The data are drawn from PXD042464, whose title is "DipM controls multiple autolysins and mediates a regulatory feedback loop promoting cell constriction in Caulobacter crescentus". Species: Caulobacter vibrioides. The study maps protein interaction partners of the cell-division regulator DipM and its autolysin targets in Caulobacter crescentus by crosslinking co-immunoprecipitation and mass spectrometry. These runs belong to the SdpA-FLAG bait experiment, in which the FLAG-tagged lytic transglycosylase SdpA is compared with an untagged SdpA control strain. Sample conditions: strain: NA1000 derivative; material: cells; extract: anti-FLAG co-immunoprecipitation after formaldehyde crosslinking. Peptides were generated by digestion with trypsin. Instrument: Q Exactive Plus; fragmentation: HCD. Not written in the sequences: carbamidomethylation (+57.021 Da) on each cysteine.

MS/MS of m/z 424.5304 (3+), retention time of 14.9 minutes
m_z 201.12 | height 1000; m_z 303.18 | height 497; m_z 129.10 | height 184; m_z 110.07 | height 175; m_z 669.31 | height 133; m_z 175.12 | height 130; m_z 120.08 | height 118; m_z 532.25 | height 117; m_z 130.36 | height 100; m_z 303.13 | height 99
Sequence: DLGGLM[Oxidation]HGGDQR
Confidence: high
Not ruled out: none
Molecular formula: C50H82N18O19S
Theoretical neutral mass: 1270.5724 Da
Mass error: -2.4 ppm
Explained intensity: 80%
Bonds covered: 4 of 11
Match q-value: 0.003
From protein: Peptidase, M16 family (CCNA_02721, A0A0H3CCX1)
Taxon: Caulobacter vibrioides
Precursor neutral mass: 1270.569 Da
Labelled peaks: 110.07 (imm(H)) | 175.12 (y1) | 201.12 (a2) | 303.18 (y2) | 532.25 (y5) | 669.31 (y6)